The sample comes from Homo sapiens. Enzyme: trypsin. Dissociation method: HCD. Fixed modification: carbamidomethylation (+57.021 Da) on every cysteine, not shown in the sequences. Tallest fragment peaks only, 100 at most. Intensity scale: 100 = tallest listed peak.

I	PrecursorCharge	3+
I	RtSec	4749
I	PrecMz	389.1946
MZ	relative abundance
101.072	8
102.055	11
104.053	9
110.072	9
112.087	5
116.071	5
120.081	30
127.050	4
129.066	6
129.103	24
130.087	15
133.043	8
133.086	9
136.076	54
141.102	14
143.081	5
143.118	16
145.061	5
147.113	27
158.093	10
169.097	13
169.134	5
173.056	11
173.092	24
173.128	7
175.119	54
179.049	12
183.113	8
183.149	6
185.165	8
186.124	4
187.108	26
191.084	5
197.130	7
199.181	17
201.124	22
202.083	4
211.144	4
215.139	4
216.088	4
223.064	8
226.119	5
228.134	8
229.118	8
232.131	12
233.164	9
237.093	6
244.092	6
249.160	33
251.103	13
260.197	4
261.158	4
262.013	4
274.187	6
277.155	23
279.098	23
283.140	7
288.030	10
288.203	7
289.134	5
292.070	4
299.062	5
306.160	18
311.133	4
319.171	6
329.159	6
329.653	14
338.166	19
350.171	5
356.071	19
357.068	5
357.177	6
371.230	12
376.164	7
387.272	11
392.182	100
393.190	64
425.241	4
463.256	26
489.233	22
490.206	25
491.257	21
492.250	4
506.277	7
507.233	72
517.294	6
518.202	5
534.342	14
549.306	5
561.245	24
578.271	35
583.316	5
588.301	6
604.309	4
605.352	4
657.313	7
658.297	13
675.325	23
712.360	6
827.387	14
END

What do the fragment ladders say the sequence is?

The uncharged mass of the precursor at m/z 389.1946 (3+) is 1164.562 Da.

y ions, from the C-terminus, starting at water plus a proton (19.018):
y1 175.119: +156.101 = R
y2 306.160: +131.041 = M
y3 393.190: +87.030 = S
y4 507.233: +114.043 = N
y5 578.271: +71.038 = A
y6 675.325: +97.054 = P
Going from the last y ion to the whole peptide (MH+): 490.24 = an open gap

b series read N-terminus first; origin at a proton (1.007):
b2 277.155: +276.148 = a mass that would fit L/I + Y
b3 392.182: +115.027 = D
b5 588.301: +196.119 = a mass that would fit P + V

Joining the ladders at b 392.182 and y 675.325: 99.07 = V

These singly charged ions give only part of the sequence: (276.148 Da)DVPANSMR.

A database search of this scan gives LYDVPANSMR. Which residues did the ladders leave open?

- LY: calculated 276.147, observed 276.148
Its calculated mass is 1164.560 Da, and the precursor gives 1164.562.

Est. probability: 99%
Interpreted peaks:
m/z 175.119: y1
m/z 306.160: y2
m/z 393.190: y3
m/z 507.233: y4
m/z 578.271: y5
m/z 675.325: y6
m/z 338.166: y6(2+)
m/z 277.155: b2
m/z 392.182: b3
m/z 588.301: b5
m/z 158.093: y1-NH3
m/z 289.134: y2-NH3
m/z 376.164: y3-NH3
m/z 490.206: y4-NH3
m/z 561.245: y5-NH3
m/z 657.313: y6-H2O
m/z 658.297: y6-NH3
m/z 329.159: y6-H2O(2+)
m/z 329.653: y6-NH3(2+)
m/z 249.160: a2
m/z 141.102: internal PA-CO
m/z 169.097: internal PA
m/z 169.134: internal VP-CO
m/z 197.130: internal VP
m/z 202.083: internal NS
m/z 251.103: internal YD-CO
m/z 279.098: internal YD
m/z 283.140: internal PAN
m/z 104.053: Imm-M
m/z 112.087: Imm-R-NH3
m/z 136.076: Imm-Y